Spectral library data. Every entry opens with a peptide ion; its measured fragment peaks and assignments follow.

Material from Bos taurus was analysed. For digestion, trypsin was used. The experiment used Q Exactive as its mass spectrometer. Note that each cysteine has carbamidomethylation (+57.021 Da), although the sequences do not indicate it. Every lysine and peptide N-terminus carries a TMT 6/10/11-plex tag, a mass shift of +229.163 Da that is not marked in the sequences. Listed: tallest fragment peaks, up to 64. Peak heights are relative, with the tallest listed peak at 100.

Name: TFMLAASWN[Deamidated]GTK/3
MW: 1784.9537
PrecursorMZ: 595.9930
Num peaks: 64
101.071 4
102.055 4
104.053 6 M immonium
110.071 51
115.050 4
120.081 36 F immonium
132.081 12
136.076 24
159.092 100 W immonium
170.060 8
175.119 5
187.087 8
211.086 4
212.103 4
230.170 44 cleaved tag
239.196 8
246.124 10 SW-CO internal
248.181 5
274.119 7 SW internal
277.118 10
288.086 5
307.179 5
315.259 4
321.143 5
331.218 6 b1
343.255 6
376.275 36 y1
389.200 4
397.228 5
400.713 5
409.719 4 y5-NH3^2
438.256 7
454.718 3
473.333 6
474.229 3
477.324 14 y2
478.282 14 b2
516.332 6 y3-H2O
531.283 17
534.345 25 y3
591.370 6
609.326 39 b3
620.339 3
631.359 14 y4-H2O
632.353 6
643.399 4
649.371 46 y4
651.356 4
658.400 14
694.410 4 a4
698.405 4
722.410 39 b4
738.438 14
756.475 4
764.428 3
771.483 4
793.447 31 b5
817.445 4 y5-H2O
818.448 6
835.449 6 y5
864.486 14 b6
923.502 3
933.505 11 b7-H2O
951.515 10 b7
Posterior probability: 0.99

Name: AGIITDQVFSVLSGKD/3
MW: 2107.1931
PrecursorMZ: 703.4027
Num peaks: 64
101.071 26 Q immonium
102.055 8
110.071 33
120.080 100 F immonium
132.080 8
133.061 12
136.075 86
159.091 52
159.112 8
175.119 23
201.123 15 LS internal
217.081 15 TD internal
230.170 99 cleaved tag
234.107 11
235.107 12 FS internal
237.167 8
244.091 20 DQ internal
248.181 39
292.702 8
301.208 11 b1
316.165 14
334.219 8
343.222 19
345.140 15 TDQ internal
376.275 55
391.734 12
398.758 7
400.740 9
409.252 16
415.286 10 GK internal
463.306 8
464.766 15
471.311 40 b3
473.330 55
489.359 13
491.301 12 y2
499.342 10
502.319 8 SGK internal
514.301 20
543.334 10
548.323 65 y3
584.396 62 b4
604.351 24
612.425 12
615.398 8 LSGK internal
635.356 85 y4
675.421 9
685.444 22 b5
691.356 8
709.370 12
729.410 11
748.439 62 y5
800.471 37 b6
817.495 8
847.500 10 y6
884.971 7
900.522 8
928.531 83 b7
930.522 8
934.529 14 y7
1027.600 21 b8
1028.585 11
1081.597 11 y8
1243.677 12 b10-H2O
Posterior probability: 0.99

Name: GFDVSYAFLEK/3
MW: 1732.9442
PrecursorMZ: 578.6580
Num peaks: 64
102.055 3 E immonium
110.071 10
119.049 4
120.081 77 F immonium
136.076 100 Y immonium
159.092 3
175.119 8
191.118 5 AF-CO internal
203.103 9
215.139 4
219.113 3 AF internal
223.108 3
230.171 31 cleaved tag
233.165 8 FL-CO internal
248.182 3
261.160 3 FL internal
359.193 7
359.241 2
375.273 3
376.276 45 y1
387.739 2
422.252 3
431.251 3
434.261 3 b2
440.720 4
450.257 5
463.309 15
463.768 2
472.775 3
473.329 6
487.308 5 y2-H2O
490.323 6
505.319 52 y2
523.345 2
549.288 28 b3
561.361 6
564.356 17
576.395 2
618.403 27 y3
648.357 14 b4
675.405 21
677.441 10
694.379 4
707.392 3 a5
717.376 31 b5-H2O
735.388 31 b5
765.474 13 y4
766.468 4
774.476 7
798.420 4
834.473 3
836.507 5 y5
843.492 3
861.507 3
870.458 5 a6
880.443 4 b6-H2O
898.454 16 b6
926.519 3
941.490 3 a7
944.542 8
962.563 4
969.486 15 b7
999.542 4
1116.553 3 b8
Posterior probability: 0.99

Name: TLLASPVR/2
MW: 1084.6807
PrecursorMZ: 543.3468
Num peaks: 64
101.071 9
110.071 20
112.086 7 R-NH3 immonium
115.086 12
116.070 10
120.080 8
133.060 70
136.075 16
158.092 12 y1-NH3
169.133 19
173.149 8
175.118 100 y1
175.156 11
187.071 20
188.159 11
197.128 16
204.098 20
230.170 99 cleaved tag
257.160 9 y2-NH3
287.194 10
303.224 19 a1
315.259 9
327.710 7
331.217 46 b1
341.707 37
343.253 28
350.713 17
354.212 32 y3-NH3
371.239 11 y3
376.276 25
378.733 7
398.247 8
430.286 12
441.247 8 y4-NH3
444.299 24 b2
458.273 8 y4
471.312 28
473.328 11
488.337 7
521.335 10
521.833 12
524.438 7
529.308 11 y5
534.341 17 precursor-H2O^2
557.387 23 b3
599.372 32
628.422 32 b4
642.390 15 y6
656.393 7
659.406 14
672.424 7
682.407 29
697.443 18 b5-H2O
700.417 53
715.452 47 b5
755.476 18 y7
756.464 27
813.502 21
856.529 16
884.538 22
911.561 11
927.561 25
928.559 52
932.563 7
Posterior probability: 0.99